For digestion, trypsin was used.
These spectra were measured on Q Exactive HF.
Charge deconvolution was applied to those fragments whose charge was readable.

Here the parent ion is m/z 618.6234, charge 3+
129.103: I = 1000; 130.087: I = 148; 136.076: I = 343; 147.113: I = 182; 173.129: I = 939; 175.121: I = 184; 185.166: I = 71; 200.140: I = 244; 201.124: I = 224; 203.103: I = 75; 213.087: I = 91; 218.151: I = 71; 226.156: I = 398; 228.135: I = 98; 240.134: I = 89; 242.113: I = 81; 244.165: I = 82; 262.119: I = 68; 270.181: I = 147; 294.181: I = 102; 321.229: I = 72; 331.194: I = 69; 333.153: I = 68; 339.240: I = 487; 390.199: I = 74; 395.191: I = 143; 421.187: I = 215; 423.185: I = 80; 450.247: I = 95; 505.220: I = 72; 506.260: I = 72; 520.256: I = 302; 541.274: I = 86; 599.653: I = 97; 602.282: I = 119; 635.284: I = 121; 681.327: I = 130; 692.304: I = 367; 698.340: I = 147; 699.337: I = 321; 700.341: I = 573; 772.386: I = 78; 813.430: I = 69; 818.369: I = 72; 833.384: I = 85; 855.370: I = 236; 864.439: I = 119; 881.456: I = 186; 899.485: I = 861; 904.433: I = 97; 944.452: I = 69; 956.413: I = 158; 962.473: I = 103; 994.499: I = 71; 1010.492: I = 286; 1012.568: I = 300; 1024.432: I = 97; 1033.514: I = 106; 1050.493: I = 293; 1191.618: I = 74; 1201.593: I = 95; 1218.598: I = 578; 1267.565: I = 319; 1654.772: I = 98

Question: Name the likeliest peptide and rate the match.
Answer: TVEEKPDVTYGDVGGC(+57.02)K (prob. 0.99)

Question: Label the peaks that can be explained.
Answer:
- y1-H2O, 129.103
- y1-NH3, 130.087
- imm(Y), 136.076
- y1, 147.113
- a2, 173.129
- b2, 201.124
- y4, 421.187
- y5, 520.256
- y6, 635.284
- y7, 692.304
- y13^2, 698.340
- y15-H2O^2, 818.369
- y8, 855.370
- y9, 956.413
- y12, 1267.565

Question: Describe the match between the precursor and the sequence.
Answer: The calculated m/z is 618.6244, so the error is -1.6 ppm.

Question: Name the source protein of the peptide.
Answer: 26S proteasome regulatory subunit 7 homolog (SMACR_00604, A0A8S8ZNW1), residues 171 to 187.

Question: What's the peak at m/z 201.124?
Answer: At m/z 201.124 the ion is b2, which denotes the first 2 residues (TV), charge 1+.